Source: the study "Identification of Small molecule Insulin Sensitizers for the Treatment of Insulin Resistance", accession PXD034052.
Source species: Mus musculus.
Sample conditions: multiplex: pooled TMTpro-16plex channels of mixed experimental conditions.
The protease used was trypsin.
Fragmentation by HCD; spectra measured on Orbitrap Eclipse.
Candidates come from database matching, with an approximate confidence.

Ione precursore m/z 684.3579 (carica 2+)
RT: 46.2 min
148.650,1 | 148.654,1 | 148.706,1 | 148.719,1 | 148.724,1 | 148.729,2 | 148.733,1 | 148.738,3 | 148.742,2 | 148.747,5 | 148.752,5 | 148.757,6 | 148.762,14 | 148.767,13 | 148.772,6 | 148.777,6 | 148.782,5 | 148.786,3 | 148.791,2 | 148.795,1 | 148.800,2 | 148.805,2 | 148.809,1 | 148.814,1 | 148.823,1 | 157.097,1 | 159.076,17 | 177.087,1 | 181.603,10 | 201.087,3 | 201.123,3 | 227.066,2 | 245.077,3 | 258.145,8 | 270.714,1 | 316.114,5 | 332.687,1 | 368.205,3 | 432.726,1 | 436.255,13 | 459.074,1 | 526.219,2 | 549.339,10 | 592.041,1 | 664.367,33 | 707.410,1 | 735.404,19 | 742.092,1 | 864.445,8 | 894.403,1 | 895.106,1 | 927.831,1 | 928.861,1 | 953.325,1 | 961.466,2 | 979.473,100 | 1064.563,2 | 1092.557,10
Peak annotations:
int(VG)	157.10
y2-H2O+	159.08
y2+	177.09
int(AE)	201.09
int(ED-H2O)	227.07
int(ED)	245.08
y3-H2O+	258.15
int(DAE)	316.11
b1+	436.26
b2+	549.34
b3+	664.37
a4+	707.41
b4+	735.40
b5+	864.45
b6-H2O+	961.47
b6+	979.47
a7+	1064.56
b7+	1092.56
Possible peptides:
1) [+304.2071]-MLDAEDIVGT (prob. 99%)
Modified residues: a TMTpro tag on the N-terminus
Calculated mass: 1366.6975 Da
Bonds covered: 8 of 9
Peptide ends: one end was not made by the enzyme